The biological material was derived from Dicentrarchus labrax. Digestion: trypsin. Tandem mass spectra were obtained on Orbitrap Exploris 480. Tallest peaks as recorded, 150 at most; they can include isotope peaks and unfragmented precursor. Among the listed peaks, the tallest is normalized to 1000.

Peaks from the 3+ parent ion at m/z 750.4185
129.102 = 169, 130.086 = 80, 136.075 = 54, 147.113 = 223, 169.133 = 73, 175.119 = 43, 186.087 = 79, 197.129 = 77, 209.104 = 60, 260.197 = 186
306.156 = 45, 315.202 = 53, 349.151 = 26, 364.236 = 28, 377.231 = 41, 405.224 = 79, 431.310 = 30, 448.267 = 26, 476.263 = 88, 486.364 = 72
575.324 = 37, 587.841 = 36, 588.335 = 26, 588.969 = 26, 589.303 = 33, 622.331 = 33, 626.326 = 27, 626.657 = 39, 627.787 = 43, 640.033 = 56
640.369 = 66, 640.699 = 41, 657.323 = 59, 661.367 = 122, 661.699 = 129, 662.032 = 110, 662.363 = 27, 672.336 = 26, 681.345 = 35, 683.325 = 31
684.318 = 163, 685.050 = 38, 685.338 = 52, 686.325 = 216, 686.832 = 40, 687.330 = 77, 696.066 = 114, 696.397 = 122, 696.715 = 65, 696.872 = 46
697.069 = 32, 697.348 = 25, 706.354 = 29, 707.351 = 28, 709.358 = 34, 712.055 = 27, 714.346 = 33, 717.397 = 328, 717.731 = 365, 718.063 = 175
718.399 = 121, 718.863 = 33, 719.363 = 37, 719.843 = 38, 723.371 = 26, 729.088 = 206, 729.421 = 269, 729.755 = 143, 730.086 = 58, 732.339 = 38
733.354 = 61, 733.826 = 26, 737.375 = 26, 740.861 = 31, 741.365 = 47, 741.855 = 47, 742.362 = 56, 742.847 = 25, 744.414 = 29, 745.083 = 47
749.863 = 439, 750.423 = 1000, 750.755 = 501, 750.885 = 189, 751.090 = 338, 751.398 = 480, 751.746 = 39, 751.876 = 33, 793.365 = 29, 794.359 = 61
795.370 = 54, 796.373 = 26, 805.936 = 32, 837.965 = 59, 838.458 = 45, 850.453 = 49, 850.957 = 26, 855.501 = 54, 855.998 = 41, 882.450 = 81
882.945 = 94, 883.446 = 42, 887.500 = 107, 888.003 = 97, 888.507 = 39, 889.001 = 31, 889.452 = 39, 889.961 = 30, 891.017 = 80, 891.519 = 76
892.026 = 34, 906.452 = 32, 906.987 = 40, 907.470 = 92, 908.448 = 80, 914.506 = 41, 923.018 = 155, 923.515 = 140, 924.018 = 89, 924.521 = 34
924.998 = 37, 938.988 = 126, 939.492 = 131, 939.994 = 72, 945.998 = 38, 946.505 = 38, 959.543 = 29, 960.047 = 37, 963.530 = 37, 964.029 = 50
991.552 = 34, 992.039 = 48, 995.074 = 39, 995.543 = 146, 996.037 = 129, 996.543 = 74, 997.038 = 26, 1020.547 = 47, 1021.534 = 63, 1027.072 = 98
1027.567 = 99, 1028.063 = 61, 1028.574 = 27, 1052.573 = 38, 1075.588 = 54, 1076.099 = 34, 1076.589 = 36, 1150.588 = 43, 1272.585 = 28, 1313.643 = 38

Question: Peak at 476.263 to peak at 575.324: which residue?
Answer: Spacing 99.061 -> valine (V), residue mass 99.068.

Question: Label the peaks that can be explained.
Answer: 129.102 [y1-H2O+] | 130.086 [y1-NH3+] | 147.113 [y1+] | 169.133 [a2+] | 197.129 [b2+] | 260.197 [y2+] | 306.156 [internal PAH] | 377.231 [a4+] | 405.224 [b4+] | 448.267 [a5+] | 476.263 [b5+] | 486.364 [y4+] | 575.324 [b6+] | 587.841 [b11++] | 661.367 [y17+++] | 661.699 [y17+++ isotope] | 662.032 [y17+++ 2nd isotope] | 662.363 [y17+++ 3rd isotope] | 685.050 [y18+++] | 717.397 [y19+++] | 717.731 [y19+++ isotope] | 718.063 [y19+++ 2nd isotope] | 718.399 [y19+++ 3rd isotope] | 729.088 [p-CH4SO+++] | 729.421 [p-CH4SO+++ isotope] | 729.755 [p-CH4SO+++ 2nd isotope] | 730.086 [p-CH4SO+++ 3rd isotope] | 744.414 [p-H2O+++] | 750.423 [p+++] | 750.755 [p+++ isotope] | 751.090 [p+++ 2nd isotope] | 837.965 [y14++] | 855.501 [y15-CH4SO++] | 855.998 [y15-CH4SO++ isotope] | 882.450 [b16++] | 882.945 [b16++ isotope] | 883.446 [b16++ 2nd isotope] | 887.500 [y15++] | 888.003 [y15++ isotope] | 888.507 [y15++ 2nd isotope] | 889.001 [y15++ 3rd isotope] | 891.017 [y16-CH4SO++] | 891.519 [y16-CH4SO++ isotope] | 892.026 [y16-CH4SO++ 2nd isotope] | 923.018 [y16++] | 923.515 [y16++ isotope] | 924.018 [y16++ 2nd isotope] | 924.521 [y16++ 3rd isotope] | 938.988 [b17++] | 939.492 [b17++ isotope] | 939.994 [b17++ 2nd isotope] | 959.543 [y17-CH4SO++] | 960.047 [y17-CH4SO++ isotope] | 991.552 [y17++] | 995.074 [y18-CH4SO++] | 995.543 [b18++] | 996.037 [b18++ isotope] | 996.543 [b18++ 2nd isotope] | 997.038 [b18++ 3rd isotope] | 1027.072 [y18++] | 1027.567 [y18++ isotope] | 1028.063 [y18++ 2nd isotope] | 1028.574 [y18++ 3rd isotope] | 1075.588 [y9+] | 1076.589 [y9+ isotope]

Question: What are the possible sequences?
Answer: VPAHAVVTRKDQQM[Oxidation]ADLILK
Certainty: 99%
Other possibilities: n/a